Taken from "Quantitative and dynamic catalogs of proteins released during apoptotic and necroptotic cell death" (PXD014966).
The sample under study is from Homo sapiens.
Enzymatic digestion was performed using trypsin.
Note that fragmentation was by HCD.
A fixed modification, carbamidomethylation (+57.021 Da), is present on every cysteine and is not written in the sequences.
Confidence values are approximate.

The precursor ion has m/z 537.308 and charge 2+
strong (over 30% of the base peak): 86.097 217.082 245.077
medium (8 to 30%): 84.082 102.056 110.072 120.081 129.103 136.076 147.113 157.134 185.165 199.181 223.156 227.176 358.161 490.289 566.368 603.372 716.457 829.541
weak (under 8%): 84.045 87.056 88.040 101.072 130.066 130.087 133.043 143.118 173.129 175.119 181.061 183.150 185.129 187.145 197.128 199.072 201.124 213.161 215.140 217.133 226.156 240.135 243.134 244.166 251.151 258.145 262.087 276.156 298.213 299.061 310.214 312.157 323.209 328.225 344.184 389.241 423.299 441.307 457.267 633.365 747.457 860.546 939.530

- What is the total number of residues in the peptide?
  The peptide has 9 residues.

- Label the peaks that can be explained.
  y1 at 147.11 | y2 at 276.16 | y3 at 389.24 | y4 at 490.29 | y5 at 603.37 | y6 at 716.46 | y7 at 829.54 | b2 at 245.08 | b3 at 358.16 | y1-H2O at 129.10 | y1-NH3 at 130.09 | y2-H2O at 258.15 | a1 at 88.04 | a2 at 217.08 | internal LT-CO at 187.15 | internal LT-H2O at 197.13 | internal IL-CO at 199.18 | internal LT at 215.14 | internal IL at 227.18 | internal EI at 243.13 | internal LLT-H2O at 310.21 | internal LLT at 328.23 | internal TLE at 344.18 | internal ILLT at 441.31 | internal LTLE at 457.27 | imm(E-H2O) at 84.05 | imm(K-NH3) at 84.08 | imm(L/I) at 86.10 | imm(E) at 102.06

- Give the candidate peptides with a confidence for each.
  DEILLTLEK (prob. 99%)

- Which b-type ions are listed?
  b2 and b3.

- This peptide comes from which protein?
  Mitochondrial-processing peptidase subunit alpha (PMPCA, Q10713), residues 127 to 135.

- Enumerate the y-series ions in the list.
  y1, y2, y3, y4, y5, y6 and y7.